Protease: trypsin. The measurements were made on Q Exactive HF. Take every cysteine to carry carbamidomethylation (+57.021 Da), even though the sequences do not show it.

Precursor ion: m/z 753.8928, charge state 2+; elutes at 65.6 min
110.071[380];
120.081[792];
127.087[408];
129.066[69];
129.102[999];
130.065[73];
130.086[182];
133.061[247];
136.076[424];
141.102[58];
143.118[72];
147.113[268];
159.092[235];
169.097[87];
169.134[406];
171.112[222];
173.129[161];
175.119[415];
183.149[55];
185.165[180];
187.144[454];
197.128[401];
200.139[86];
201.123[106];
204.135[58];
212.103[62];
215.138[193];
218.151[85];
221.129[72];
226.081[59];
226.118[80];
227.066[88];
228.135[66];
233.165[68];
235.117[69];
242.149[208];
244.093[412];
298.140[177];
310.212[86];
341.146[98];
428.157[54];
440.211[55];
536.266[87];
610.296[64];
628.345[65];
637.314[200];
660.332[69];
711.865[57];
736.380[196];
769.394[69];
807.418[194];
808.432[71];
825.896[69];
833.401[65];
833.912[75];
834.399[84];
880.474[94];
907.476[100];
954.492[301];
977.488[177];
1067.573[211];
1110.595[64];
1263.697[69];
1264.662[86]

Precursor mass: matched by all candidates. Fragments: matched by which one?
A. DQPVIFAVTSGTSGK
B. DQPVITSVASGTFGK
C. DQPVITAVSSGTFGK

DQPVIFAVTSGTSGK, labeled A.

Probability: 99%
Peaks accounted for: 120.081 imm. F | 129.102 y1-H2O | 130.086 y1-NH3 | 147.113 y1 | 204.135 y2 | 226.081 b2-H2O | 227.066 b2-NH3 | 244.093 b2 | 310.212 internal PVI | 341.146 b3 | 440.211 b4 | 536.266 y6 | 637.314 y7 | 736.380 y8 | 807.418 y9 | 954.492 y10 | 1067.573 y11 | 1263.697 y13